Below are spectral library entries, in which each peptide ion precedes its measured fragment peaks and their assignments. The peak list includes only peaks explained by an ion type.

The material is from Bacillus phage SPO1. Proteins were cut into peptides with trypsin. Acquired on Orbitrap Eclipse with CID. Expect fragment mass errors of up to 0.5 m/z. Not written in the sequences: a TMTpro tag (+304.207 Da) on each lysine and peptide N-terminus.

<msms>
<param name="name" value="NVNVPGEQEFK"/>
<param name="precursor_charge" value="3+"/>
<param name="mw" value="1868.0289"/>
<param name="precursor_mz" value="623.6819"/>
<productMz>451.15 452.17 569.93 571.87 598.10 599.19 610.25 632.06 636.49 701.24 710.19 727.14 728.10 731.14</productMz>
<h>80 12 30 3 9 4 27 2 14 100 48 3 1 22</h>
<ion>"y1" "y1 isotope" "y7++" "b8++" "y2" "y2 isotope" "y8-H2O++" "b3" "b9++" "b10-H2O++ or b10-NH3++" "b10++ or y3-NH3" "y3" "y3 isotope" "b4"</ion>
</msms>
Conf.: 0.98

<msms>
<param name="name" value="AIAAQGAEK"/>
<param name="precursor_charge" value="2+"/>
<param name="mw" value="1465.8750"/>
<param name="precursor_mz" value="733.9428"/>
<productMz>348.19 376.08 451.08 489.13 560.13 561.01 562.04 580.17 631.13 631.98 651.17 708.21 724.90 759.11 818.38 819.21 820.04 836.19 887.20 907.36 978.27 979.22 1016.28 1091.45</productMz>
<h>16 60 51 67 52 5 9 20 58 3 17 100 36 46 12 16 6 26 31 54 83 8 46 61</h>
<ion>"a1" "b1" "y1" "b2" "b3" "b3 isotope" "y2-H2O" "y2" "b4" "b4 isotope" "y3" "y4" "p-H2O++" "b5" "y5-H2O" "y5-NH3" "y5-NH3 isotope" "y5" "b7" "y6" "y7" "y7 isotope" "b8" "y8"</ion>
</msms>
Conf.: 0.99